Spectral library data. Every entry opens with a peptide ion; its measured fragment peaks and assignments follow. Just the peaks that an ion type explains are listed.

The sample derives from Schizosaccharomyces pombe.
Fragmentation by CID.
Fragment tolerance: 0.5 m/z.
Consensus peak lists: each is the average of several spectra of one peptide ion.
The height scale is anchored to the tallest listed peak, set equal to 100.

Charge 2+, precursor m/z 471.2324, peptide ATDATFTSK
145.1	2	a2
173.1	6	b2
270.2	3	b3-H2O
288.2	3	b3
335.3	3	y3
359.2	3	b4
442.2	4	b5-H2O
462.1	100	prec-H2O^2+
482.4	6	y4
583.3	14	y5
654.4	9	y6
751.4	4	y7-H2O
769.3	54	y7
770.3	5	y7 13C
Match probability: 99%

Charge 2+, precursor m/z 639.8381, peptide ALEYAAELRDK
314.3	10	b3
418.4	14	y3
477.3	9	b4
483.5	28	y8^2+
520.3	6	a5
531.3	50	y4
532.4	19	y4 13C
538.9	31	y9-H2O^2+
547.9	53	y9^2+
604.5	18	y10^2+
660.4	43	y5
661.5	12	y5 13C
713.5	5	y6-H2O
731.5	85	y6
732.5	25	y6 13C
748.4	5	b7
784.5	5	y7-H2O
785.5	7	y7-NH3
802.5	100	y7
803.5	28	y7 13C
948.6	10	y8-NH3
965.6	49	y8
966.6	20	y8 13C
1017.7	9	b9
1018.7	4	b9 13C
1076.5	5	y9-H2O
1077.4	4	y9-H2O 13C
1094.5	25	y9
1095.5	15	y9 13C
1132.6	22	b10
1133.6	16	b10 13C
Match probability: 99%

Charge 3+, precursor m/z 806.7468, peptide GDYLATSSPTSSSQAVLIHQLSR
336.1	5	b3
449.1	7	b4
520.3	13	b5
603.3	9	b6-H2O
621.3	10	b6
640.4	6	y5
708.4	10	b7
777.1	11	b16^2+
856.2	87	y16^2+
866.6	6	y7
899.7	59	y17^2+
950.2	100	y18^2+
965.7	3	y8
985.7	71	y19^2+
1042.4	10	y20^2+
Match probability: 99%

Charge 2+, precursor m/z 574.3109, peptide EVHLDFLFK
348.3	2	b3-H2O
366.2	1	b3
460.4	11	y7^2+
510.0	2	y8^2+
554.4	2	y4
565.4	100	prec-H2O^2+
669.4	3	y5
782.4	4	y6
Match probability: 99%